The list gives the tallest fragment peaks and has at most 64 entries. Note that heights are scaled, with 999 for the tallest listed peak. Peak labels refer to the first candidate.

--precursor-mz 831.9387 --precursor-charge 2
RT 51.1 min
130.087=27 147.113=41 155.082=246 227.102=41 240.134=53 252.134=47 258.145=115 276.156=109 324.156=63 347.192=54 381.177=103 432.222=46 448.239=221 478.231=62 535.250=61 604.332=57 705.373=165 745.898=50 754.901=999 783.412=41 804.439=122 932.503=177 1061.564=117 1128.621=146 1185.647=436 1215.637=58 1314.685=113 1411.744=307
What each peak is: 147.113 y1 | 276.156 y2 | 347.192 y3 | 448.239 y4 | 604.332 y6 | 705.373 y7 | 804.439 y8 | 932.503 y9 | 1128.621 y11 | 1185.647 y12 | 1314.685 y13 | 1411.744 y14 | 754.901 y15²⁺ | 783.412 y16²⁺ | 155.082 b2 | 252.134 b3 | 478.231 b5 | 535.250 b6 | 1215.637 b13 | 130.087 y1-NH3 | 258.145 y2-H2O | 745.898 y15-H2O²⁺ | 227.102 PE internal | 324.156 PPE internal | 381.177 GPPE internal
Match: PGPPEGPVQVTGVTAEK (prob. 99%)
Molecular formula: C73H119N19O25
Calculated mass: 1661.8625 Da
Error: +0.2 ppm
Share of listed intensity explained: 95%
Source protein: Titin (Ttn, A2ASS6)
Residues: 25508-25524
Species: Mus musculus
Residues the ladder does not order: P7-V8, G12-V13

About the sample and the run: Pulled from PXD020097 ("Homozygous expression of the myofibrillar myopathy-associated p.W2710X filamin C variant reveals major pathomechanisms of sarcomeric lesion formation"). The material is from Mus musculus. Recorded for this sample: material: soleus muscle fiber sarcoplasm, laser-microdissected; extract: tryptic digest. Enzymatic digestion was performed using trypsin. The mass spectrometer used for acquisition was Q Exactive.